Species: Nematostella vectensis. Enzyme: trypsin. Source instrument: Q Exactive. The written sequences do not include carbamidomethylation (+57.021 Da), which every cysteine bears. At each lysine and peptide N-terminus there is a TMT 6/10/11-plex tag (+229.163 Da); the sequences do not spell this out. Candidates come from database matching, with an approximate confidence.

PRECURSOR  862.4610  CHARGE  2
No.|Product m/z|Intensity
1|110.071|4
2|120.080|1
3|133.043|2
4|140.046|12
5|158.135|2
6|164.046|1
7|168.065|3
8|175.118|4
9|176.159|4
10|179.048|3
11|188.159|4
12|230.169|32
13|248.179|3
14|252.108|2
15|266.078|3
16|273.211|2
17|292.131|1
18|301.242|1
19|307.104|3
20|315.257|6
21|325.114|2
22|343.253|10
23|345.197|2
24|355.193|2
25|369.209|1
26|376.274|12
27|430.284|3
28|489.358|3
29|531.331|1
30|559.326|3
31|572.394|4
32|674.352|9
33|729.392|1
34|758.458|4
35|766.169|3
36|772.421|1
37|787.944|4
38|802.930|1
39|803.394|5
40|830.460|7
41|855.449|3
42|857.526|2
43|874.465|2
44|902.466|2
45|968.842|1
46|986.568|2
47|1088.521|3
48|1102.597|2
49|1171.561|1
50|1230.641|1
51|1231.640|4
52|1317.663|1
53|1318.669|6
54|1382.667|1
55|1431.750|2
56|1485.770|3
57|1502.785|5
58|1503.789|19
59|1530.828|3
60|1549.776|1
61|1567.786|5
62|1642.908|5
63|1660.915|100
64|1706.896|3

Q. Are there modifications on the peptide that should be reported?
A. Yes, specifically oxidation on M9.

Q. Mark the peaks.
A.
y1+: 376.274
y2+: 489.358
b1+: 343.253
b2+: 430.284
b3+: 559.326
b4+: 674.352
b5+: 803.394
b6+: 902.466
b8+: 1088.521
y3-CH4SO+: 572.394
y5-CH4SO+: 758.458
y6-CH4SO+: 857.526
y7-CH4SO+: 986.568
y9-CH4SO+: 1230.641
y10-CH4SO+: 1317.663
b9-CH4SO+: 1171.561
a1+: 315.257
a3+: 531.331
a6+: 874.465
prec-CH4SO++: 830.460
whole tag: 230.169

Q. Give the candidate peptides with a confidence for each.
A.
  LSEDEVGEM(ox)IK (confidence 99%)

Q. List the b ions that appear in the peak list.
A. b1, b2, b3, b4, b5, b6 and b8.